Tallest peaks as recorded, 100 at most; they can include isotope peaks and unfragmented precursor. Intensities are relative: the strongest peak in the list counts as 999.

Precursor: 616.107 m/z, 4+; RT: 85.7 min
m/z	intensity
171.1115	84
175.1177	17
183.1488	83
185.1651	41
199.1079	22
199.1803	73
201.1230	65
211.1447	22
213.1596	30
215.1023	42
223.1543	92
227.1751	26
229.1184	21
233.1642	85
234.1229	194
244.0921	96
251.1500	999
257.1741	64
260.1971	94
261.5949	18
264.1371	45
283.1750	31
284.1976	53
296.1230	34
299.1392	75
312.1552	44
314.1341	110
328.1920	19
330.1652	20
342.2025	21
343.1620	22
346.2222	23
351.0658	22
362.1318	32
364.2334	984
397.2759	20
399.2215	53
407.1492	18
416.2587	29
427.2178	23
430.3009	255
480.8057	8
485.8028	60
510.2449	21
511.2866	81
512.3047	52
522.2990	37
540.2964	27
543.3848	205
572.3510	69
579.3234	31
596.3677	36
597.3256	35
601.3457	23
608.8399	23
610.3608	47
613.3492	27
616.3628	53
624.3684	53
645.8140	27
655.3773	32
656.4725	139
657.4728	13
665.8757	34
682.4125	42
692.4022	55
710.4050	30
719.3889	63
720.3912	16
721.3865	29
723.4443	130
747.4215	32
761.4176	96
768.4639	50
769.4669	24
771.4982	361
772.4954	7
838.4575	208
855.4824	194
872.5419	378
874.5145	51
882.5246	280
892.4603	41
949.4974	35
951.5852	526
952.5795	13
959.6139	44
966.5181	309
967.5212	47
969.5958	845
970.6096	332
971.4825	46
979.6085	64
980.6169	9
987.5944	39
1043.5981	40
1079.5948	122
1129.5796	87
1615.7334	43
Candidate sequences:
1. IHIPGKDIIVDQYPTDLLGLLK	99%
Modified residues: none
Chemical formula: C115H189N27O32
Monoisotopic mass: 2460.3992 Da
Cleavages seen: 12 of 21
Protein's organism: Sordaria macrospora
Order not shown by the fragments: I1-H2, P4-I8, V10-D11, Q12-Y13, G19-L20, L21-K22
Peak labels: 171.1115 is internal LG; 183.1488 is internal IP-CO; 185.1651 is internal IV-CO; 199.1079 is internal PT; 199.1803 is internal II-CO; 201.1230 is internal DI-CO; 211.1447 is internal IP; 213.1596 is internal IV; 215.1023 is internal VD; 223.1543 is a2; 227.1751 is internal II; 229.1184 is internal DI; 244.0921 is internal DQ; 251.1500 is b2; 260.1971 is y2; 283.1750 is internal PGK; 284.1976 is internal LLG; 296.1230 is internal PTD-H2O; 312.1552 is internal TDL-H2O; 314.1341 is internal PTD; 330.1652 is internal TDL; 342.2025 is internal DII; 343.1620 is internal VDQ; 346.2222 is b3-H2O; 364.2334 is b3; 399.2215 is internal DLLG; 427.2178 is internal PTDL; 430.3009 is y4; 511.2866 is internal PGKDI; 543.3848 is y5; 597.3256 is internal PTDLLG; 601.3457 is b11++; 624.3684 is internal PGKDII; 656.4725 is y6; 657.4728 is y6 isotope; 771.4982 is y7; 772.4954 is y7 isotope; 872.5419 is y8; 874.5145 is b8; 951.5852 is y9-H2O; 969.5958 is y9; 987.5944 is b9

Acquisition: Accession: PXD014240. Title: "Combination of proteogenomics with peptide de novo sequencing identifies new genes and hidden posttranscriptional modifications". Material from Sordaria macrospora was analysed. Sample details: strain: R19027 (wild type); genotype: wild type; genome: PRJNA391581; material: mycelium; time: 7 days; medium: BMM liquid medium; method: trypsin digestion, pH 8. Digested with trypsin.